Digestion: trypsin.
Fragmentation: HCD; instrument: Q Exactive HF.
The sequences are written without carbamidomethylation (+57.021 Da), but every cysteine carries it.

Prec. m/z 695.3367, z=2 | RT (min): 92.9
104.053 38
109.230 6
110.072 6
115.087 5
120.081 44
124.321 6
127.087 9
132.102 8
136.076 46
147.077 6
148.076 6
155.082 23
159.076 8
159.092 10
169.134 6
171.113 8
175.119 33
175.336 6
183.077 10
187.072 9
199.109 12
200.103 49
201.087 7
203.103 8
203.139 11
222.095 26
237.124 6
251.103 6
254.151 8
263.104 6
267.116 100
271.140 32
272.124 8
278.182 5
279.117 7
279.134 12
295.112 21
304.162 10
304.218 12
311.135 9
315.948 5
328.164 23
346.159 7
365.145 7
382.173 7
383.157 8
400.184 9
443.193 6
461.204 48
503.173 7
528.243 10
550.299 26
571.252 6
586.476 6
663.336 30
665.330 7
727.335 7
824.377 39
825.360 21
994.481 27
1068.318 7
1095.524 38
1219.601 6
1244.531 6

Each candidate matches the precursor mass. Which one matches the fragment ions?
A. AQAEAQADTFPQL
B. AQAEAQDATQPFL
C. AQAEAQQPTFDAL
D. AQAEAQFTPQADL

It's C: AQAEAQQPTFDAL. How many b and y ions does each candidate match? 4 for A, 4 for B, 7 for C and 4 for D.

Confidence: 0.99
Interpreted peaks:
- 120.081: immonium F
- 132.102: y1
- 183.077: b2-NH3
- 200.103: b2
- 203.139: y2
- 271.140: b3
- 272.124: internal-AEA
- 328.164: internal-AQQ
- 382.173: b4-H2O
- 383.157: b4-NH3
- 400.184: b4
- 461.204: internal-PTFD
- 663.336: y6
- 727.335: b7